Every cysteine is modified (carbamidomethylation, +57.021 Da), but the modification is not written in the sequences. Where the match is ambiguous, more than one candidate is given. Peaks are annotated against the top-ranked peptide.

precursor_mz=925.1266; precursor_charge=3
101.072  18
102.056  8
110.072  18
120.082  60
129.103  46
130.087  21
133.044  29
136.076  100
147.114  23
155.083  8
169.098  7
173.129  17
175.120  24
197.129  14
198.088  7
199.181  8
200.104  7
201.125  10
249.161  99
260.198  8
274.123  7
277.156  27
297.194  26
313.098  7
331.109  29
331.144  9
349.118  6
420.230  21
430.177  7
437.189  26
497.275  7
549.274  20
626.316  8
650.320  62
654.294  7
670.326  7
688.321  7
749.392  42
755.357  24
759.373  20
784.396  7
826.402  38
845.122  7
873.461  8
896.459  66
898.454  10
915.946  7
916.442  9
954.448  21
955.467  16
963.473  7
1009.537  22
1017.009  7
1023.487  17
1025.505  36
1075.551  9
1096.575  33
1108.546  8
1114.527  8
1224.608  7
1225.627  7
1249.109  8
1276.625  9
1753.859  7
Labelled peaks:
* 147.11 = y1 +K
* 260.20 = y2 +I
* 420.23 = y3 +C
* 549.27 = y4 +E
* 650.32 = y5 +T
* 749.39 = y6 +V
* 896.46 = y7 +F
* 1009.54 = y8 +L
* 1096.58 = y9 +S
* 1753.86 = y15
* 1025.51 = y18 2+ +PAK
* 1249.11 = y22 2+
* 277.16 = b2 +YI
* 437.19 = b3 +C
* 129.10 = y1-H2O
* 130.09 = y1-NH3
* 1017.01 = y18-NH3 2+
* 249.16 = a2
* 169.10 = PA internal
* 173.13 = TV-CO internal
* 197.13 = VP internal
* 200.10 = AQ internal
* 201.13 = TV internal
* 274.12 = IC internal
* 297.19 = PAK internal
* 331.11 = CST-H2O internal
* 349.12 = CST internal
* 497.28 = PAKAE internal
* 626.32 = PAKAEE internal
* 101.07 = immonium Q
* 102.06 = immonium E
* 120.08 = immonium F
* 133.04 = immonium C(cam)
* 136.08 = immonium Y
Possible sequences: {"YICSTVPAKAEEEAQSLFVTECIK": "99%"}
PTMs: only the fixed ones
Share of listed intensity explained: 73%
Bond coverage: 13 of 23
Protein's organism: Homo sapiens
Precursor neutral mass: 2772.358 Da
Stretches of unproven order: Y1-I2, S4-V6, P7-K9, A10-Q15

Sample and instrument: Source organism: Homo sapiens. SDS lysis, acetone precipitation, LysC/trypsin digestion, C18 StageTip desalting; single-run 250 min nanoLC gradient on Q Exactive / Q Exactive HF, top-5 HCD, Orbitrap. Sample conditions: material: cell line; strain: OVCA433. For digestion, trypsin was used. Frag. method: HCD.